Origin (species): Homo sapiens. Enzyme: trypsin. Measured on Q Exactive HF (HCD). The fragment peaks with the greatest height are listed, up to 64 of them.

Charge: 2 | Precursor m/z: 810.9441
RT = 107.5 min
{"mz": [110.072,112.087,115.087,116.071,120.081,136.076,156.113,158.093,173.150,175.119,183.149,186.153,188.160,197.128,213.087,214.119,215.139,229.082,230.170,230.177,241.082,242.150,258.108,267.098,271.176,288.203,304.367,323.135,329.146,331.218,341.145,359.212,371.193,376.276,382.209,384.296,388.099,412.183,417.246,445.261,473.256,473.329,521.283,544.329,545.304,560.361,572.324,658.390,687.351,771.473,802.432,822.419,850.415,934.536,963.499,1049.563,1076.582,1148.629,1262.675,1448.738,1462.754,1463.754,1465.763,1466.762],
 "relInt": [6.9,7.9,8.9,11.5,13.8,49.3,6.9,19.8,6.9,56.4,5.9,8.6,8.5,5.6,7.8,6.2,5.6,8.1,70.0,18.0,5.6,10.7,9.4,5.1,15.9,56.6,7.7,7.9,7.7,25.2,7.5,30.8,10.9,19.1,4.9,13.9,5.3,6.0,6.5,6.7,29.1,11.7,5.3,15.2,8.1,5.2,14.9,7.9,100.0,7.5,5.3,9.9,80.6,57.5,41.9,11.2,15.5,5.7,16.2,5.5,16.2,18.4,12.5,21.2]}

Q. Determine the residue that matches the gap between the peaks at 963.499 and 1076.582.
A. Difference 113.083, in line with leucine or isoleucine (L/I) (residue mass 113.084).

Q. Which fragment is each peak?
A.
y1	175.119
y2	288.203
y3	417.246
y4	545.304
y5	658.390
y6	771.473
y7	934.536
y8	1049.563
y9	1148.629
y10	1262.675
b1	359.212
b2	473.256
b3	572.324
b4	687.351
b5	850.415
b6	963.499
b7	1076.582
y1-NH3	158.093
y2-NH3	271.176
a1	331.218
a2	445.261
a3	544.329
a5	822.419
precursor-NH3 2+	802.432
NV internal	214.119
IQ internal	242.150
QE internal	258.108
NVD internal	329.146
IQE internal	371.193
R-NH3 immonium	112.087
Y immonium	136.076
intact tag	230.170

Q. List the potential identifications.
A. (+229.16)-ENVDYIIQELR [99%]

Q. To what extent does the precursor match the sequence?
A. The calculated m/z comes out at 810.9434, for an error of +0.9 ppm.

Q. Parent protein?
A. Vacuolar protein sorting-associated protein 45 (VPS45, Q9NRW7), residues 77 to 87.

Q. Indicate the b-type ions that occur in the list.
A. b1, b2, b3, b4, b5, b6 and b7.

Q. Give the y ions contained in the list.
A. y1, y2, y3, y4, y5, y6, y7, y8, y9 and y10.